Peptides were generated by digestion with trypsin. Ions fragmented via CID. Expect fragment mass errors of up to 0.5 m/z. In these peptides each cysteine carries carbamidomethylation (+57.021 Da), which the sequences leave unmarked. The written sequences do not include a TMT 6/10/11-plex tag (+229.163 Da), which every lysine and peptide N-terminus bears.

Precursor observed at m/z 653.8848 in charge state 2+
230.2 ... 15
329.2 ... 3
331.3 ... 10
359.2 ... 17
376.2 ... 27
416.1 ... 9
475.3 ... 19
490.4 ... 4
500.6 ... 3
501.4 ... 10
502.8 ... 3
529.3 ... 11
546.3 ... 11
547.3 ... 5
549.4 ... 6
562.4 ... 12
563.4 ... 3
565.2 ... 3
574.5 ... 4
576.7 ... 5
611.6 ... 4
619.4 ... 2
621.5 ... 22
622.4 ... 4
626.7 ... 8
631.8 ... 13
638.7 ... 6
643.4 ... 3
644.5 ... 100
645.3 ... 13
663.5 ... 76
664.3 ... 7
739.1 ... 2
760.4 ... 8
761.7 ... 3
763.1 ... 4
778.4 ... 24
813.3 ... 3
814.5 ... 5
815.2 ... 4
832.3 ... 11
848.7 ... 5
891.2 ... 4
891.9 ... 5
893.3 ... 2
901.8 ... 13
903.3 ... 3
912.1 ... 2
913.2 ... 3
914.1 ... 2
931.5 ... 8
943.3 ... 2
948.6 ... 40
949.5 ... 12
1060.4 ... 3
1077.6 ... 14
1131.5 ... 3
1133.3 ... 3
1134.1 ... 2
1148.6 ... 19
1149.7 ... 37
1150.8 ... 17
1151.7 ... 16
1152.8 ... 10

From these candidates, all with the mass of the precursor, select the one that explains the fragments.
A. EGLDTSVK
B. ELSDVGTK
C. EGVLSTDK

Option A: EGLDTSVK. Ion matches (b and y): 13 for A, 5 for B and 7 for C.

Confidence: 0.99
Annotated peaks:
376.2 → y1
475.3 → y2
562.4 → y3
663.5 → y4
778.4 → y5
948.6 → y7
359.2 → b1
416.1 → b2
529.3 → b3
832.3 → b6
931.5 → b7
760.4 → y5-H2O
814.5 → b6-H2O
331.3 → a1
501.4 → a3
563.4 → y3 iso1
664.3 → y4 iso1
949.5 → y7 iso1